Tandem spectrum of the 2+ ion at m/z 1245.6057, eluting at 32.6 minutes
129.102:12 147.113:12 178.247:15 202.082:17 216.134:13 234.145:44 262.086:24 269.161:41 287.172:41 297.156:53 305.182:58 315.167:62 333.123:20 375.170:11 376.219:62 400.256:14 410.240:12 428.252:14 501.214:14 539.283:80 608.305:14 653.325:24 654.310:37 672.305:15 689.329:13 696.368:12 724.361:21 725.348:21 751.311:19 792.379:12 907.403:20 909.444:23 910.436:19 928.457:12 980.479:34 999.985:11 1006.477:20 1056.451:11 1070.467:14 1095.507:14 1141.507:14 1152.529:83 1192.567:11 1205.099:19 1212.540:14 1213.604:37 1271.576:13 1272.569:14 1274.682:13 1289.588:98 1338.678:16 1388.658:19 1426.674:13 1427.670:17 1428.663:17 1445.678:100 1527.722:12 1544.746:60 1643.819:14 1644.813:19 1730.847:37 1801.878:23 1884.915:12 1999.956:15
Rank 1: GGSIINM[Oxidation]ASVVGVHGN[Deamidated]AGQANYAASK
Probability correct: 0.90
Other possibilities: GGSIINM[Oxidation]ASVVGVHGNAGQAN[Deamidated]YAASK - 0.05
Localization is not certain.
Modifications: oxidation on M7 and deamidation on N16; Formula: C104H168N32O37S; Theoretical neutral mass: 2489.1969 Da; Cleavages seen: 21 of 25; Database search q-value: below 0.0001; Neutral mass: 2489.197 Da; Order not shown by the fragments: G1-S3, N6-M7, G18-Q19
Fragment annotation for the leading candidate: {"1445.678": "y15", "1289.588": "y13", "1152.529": "y12", "539.283": "y5", "315.167": "b4", "376.219": "y4", "1544.746": "y16", "305.182": "y3", "297.156": "b4-H2O", "234.145": "y2", "287.172": "y3-H2O", "1730.847": "y18", "1213.604": "precursor-CH4SO++", "980.479": "y10", "262.086": "internal NM[Oxidation]", "653.325": "y6", "909.444": "y9", "1801.878": "y19", "724.361": "y7", "333.123": "internal NM[Oxidation]A", "1644.813": "y17 M+1", "1388.658": "y14", "910.436": "b20-H2O++", "202.082": "b3", "1428.663": "y15-NH3", "1427.670": "y15-H2O", "1338.678": "b14", "672.305": "b7-NH3", "428.252": "b5", "1095.507": "y11", "1643.819": "y17", "400.256": "a5", "1272.569": "y13-NH3", "1271.576": "y13-H2O", "689.329": "b7", "216.134": "y2-H2O", "1274.682": "b14-CH4SO", "410.240": "b5-H2O", "1527.722": "y16-NH3", "147.113": "y1", "1884.915": "y20-CH4SO", "129.102": "y1-H2O", "696.368": "b8-CH4SO", "928.457": "b10-H2O", "375.170": "internal INM[Oxidation]"}

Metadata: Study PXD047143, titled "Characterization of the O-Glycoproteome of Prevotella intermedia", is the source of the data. Sampled organism(s): Prevotella intermedia ATCC 25611 = DSM 20706. The sample: strain: ATCC 25611. Protein cleavage by trypsin. MS/MS on Orbitrap Fusion Lumos, fragmentation by HCD.